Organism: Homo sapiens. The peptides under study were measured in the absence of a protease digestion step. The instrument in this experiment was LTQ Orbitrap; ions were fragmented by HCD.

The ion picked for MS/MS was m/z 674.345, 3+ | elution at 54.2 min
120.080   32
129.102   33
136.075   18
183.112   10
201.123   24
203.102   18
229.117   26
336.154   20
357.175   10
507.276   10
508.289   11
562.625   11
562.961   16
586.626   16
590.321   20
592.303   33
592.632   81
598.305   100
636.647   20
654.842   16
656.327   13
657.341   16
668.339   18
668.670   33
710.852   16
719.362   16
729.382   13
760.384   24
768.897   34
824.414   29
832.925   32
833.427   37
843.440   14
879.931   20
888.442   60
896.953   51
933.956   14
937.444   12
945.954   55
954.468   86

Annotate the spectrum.
mz,ion
598.305,y14³⁺
954.468,y15²⁺
888.442,y14-NH3²⁺
945.954,y15-NH3²⁺
896.953,y14²⁺
833.427,y13²⁺+i
768.897,y12²⁺
668.670,precursor-NH3³⁺
832.925,y13²⁺
120.080,immonium F
824.414,y13-NH3²⁺
229.117,b2
201.123,a2
760.384,y12-NH3²⁺
590.321,y9²⁺
636.647,y15³⁺
336.154,y3
136.075,immonium Y
668.339,precursor-H2O³⁺
654.842,y10²⁺
719.362,y11²⁺
710.852,y11-NH3²⁺
843.440,b13²⁺
729.382,b11²⁺
357.175,b3

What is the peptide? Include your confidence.
LDQQVEEFRRRVEPYG
Probability correct: 0.99
Lower-ranked matches: -